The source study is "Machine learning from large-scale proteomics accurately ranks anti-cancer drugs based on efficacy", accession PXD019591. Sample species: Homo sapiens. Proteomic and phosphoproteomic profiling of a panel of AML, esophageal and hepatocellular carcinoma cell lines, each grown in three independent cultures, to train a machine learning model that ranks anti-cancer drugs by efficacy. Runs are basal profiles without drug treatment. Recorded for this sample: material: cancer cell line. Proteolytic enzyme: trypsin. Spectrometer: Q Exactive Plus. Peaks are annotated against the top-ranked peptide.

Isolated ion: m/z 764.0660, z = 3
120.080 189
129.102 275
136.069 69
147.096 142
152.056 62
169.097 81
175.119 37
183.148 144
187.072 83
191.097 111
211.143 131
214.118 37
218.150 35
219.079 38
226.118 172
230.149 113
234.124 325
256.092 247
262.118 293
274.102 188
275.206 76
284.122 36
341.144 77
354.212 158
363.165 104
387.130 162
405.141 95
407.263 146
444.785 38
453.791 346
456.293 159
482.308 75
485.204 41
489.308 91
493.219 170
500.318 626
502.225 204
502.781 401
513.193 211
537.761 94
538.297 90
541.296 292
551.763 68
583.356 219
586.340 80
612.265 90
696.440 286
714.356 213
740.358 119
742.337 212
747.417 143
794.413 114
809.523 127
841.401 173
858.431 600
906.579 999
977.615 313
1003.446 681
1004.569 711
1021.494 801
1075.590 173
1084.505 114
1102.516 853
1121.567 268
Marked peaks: 120.080 (Imm-F), 129.102 (y1-H2O), 169.097 (int AP), 183.148 (int PL-CO), 211.143 (int PL), 226.118 (int PQ), 230.149 (int TK), 234.124 (a2), 262.118 (b2), 275.206 (y2), 341.144 (int PQD), 354.212 (int KPQ), 363.165 (b3), 453.791 (y8-H3PO4++), 482.308 (y4-H2O), 489.308 (y9-H3PO4++), 493.219 (b9-H2O++), 500.318 (y4), 502.225 (b9++), 502.781 (y8++), 513.193 (int PQDGD), 538.297 (y9++), 551.763 (b10++), 583.356 (y5-H3PO4), 612.265 (int PQDGDV), 696.440 (y6-H3PO4), 794.413 (y6), 809.523 (y7-H3PO4), 906.579 (y8-H3PO4), 977.615 (y9-H3PO4), 1003.446 (b9), 1075.590 (y9), 1084.505 (b10-H2O), 1102.516 (b10)
Peptide call: NFTKPQDGDVIAPLIT(ph)PQKK
Match confidence: 99%
Modifications: phosphorylation on T16
Chemical formula: C100H165N26O33P
Precursor error: -0.4 ppm
Explained intensity: 61%
Cleavages seen: 9 of 19
Organism: Homo sapiens
Neutral mass: 2289.176 Da
Residues whose order the peaks leave open: N1-F2, K4-D9, P13-L14, I15-T16, P17-Q18